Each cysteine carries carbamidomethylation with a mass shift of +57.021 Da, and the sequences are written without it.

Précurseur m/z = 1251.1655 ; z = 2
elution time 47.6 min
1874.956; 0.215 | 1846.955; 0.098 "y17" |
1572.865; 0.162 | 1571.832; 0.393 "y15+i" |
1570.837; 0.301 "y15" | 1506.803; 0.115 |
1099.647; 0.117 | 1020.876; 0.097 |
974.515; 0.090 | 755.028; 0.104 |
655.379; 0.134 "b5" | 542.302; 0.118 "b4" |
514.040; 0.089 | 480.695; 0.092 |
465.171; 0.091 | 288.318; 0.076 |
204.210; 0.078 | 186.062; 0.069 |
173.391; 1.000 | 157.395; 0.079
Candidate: IWELLFEPVNANTLGLM(ox)AQAVR (60%)

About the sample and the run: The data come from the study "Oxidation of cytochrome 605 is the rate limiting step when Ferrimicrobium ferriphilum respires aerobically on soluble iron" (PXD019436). Source organism: Ferrimicrobium acidiphilum DSM 19497. Conditions of this sample: run type: fraction series; strain: DSM 19497; material: cells; fraction: basic reverse phase fraction 09. Enzyme: trypsin. The instrument in this experiment was Orbitrap Fusion; ions were fragmented by HCD.